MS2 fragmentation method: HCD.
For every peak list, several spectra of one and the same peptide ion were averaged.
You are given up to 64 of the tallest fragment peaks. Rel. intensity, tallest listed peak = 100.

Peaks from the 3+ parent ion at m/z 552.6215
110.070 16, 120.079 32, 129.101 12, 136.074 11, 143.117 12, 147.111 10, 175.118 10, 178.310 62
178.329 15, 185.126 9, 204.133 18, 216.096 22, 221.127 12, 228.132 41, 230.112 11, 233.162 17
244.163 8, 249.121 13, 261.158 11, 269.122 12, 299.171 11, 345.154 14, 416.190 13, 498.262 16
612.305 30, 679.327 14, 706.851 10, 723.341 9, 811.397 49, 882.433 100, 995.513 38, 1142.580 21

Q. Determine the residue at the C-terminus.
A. It is lysine (K).

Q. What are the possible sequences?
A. {"GGIANTFIAAQGHDVGK": "almost certain"}

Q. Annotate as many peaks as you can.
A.
ion	m/z
imm. H	110.070
imm. F	120.079
y1-H2O	129.101
y1	147.111
internal IA	185.126
y2	204.133
internal NT	216.096
internal TF-CO	221.127
b3	228.132
internal FI-CO	233.162
internal TF	249.121
internal FI	261.158
b4	299.171
y10^2	498.262
y6	612.305
y7-NH3	723.341
y8	811.397
y9	882.433
y10	995.513
y11	1142.580

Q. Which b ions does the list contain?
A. b3 and b4.

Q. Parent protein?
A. Phosphoglycerate kinase (pgk, P0A799), residues 215 to 231.

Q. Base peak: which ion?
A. The ion at m/z 882.433 is y9, corresponding to the last 9 residues (AAQGHDVGK), charge 1+.